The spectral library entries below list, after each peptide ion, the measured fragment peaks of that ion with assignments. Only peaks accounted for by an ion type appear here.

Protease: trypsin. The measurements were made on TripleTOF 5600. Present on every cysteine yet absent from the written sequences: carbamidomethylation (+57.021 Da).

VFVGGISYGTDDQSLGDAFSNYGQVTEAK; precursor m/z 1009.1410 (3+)
pic 2578.163 intensité 140 (b_25+)
pic 1929.904 intensité 112 (b_19+)
pic 1539.740 intensité 135 (b_15+)
pic 1521.731 intensité 125 (b_15-H2O+)
pic 1486.676 intensité 392 (y_14+)
pic 1429.668 intensité 140 (y_13+)
pic 1426.643 intensité 107 (b_14+)
pic 1408.639 intensité 181 (b_14-H2O+)
pic 1339.616 intensité 143 (b_13+)
pic 1243.590 intensité 494 (y_11+)
pic 1096.536 intensité 999 (b_11+)
pic 1003.469 intensité 197 (precursor-NH3+++)
pic 965.458 intensité 180 (y_18++)
pic 895.455 intensité 274 (y_8+)
pic 823.427 intensité 249 (b_8+)
pic 732.392 intensité 666 (y_7+)
pic 573.340 intensité 320 (b_6+)
pic 547.308 intensité 216 (y_5+)
pic 448.240 intensité 336 (y_4+)
pic 357.180 intensité 165 (int. LGDA)
pic 347.190 intensité 230 (y_3+)
pic 247.143 intensité 123 (b_2+)
pic 218.151 intensité 131 (y_2+)
pic 136.076 intensité 188 (Y immonium)
Assignment confidence: 99%

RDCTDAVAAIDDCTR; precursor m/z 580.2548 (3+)
pic 960.416 intensité 425 (b_9+)
pic 932.417 intensité 61 (a_9+)
pic 921.410 intensité 425 (y_8+)
pic 889.382 intensité 148 (b_8+)
pic 861.391 intensité 90 (a_8+)
pic 850.365 intensité 518 (y_7+)
pic 818.348 intensité 569 (b_7+)
pic 779.337 intensité 441 (y_6+)
pic 719.275 intensité 999 (b_6+)
pic 666.250 intensité 920 (y_5+)
pic 648.238 intensité 889 (b_5+)
pic 631.213 intensité 148 (b_5-NH3+)
pic 630.235 intensité 27 (b_5-H2O+)
pic 551.224 intensité 423 (y_4+)
pic 533.215 intensité 55 (b_4+)
pic 516.181 intensité 35 (b_4-NH3+)
pic 515.206 intensité 39 (b_4-H2O+)
pic 505.215 intensité 33 (a_4+)
pic 480.715 intensité 86 (b_9++)
pic 436.195 intensité 284 (y_3+)
pic 425.687 intensité 27 (y_7++)
pic 409.675 intensité 51 (b_7++)
pic 390.178 intensité 35 (y_6++)
pic 360.146 intensité 31 (b_6++)
pic 276.166 intensité 43 (y_2+)
pic 272.134 intensité 62 (b_2+)
pic 175.118 intensité 55 (y_1+)
pic 133.041 intensité 47 (C(cam) immonium)
Assignment confidence: 99%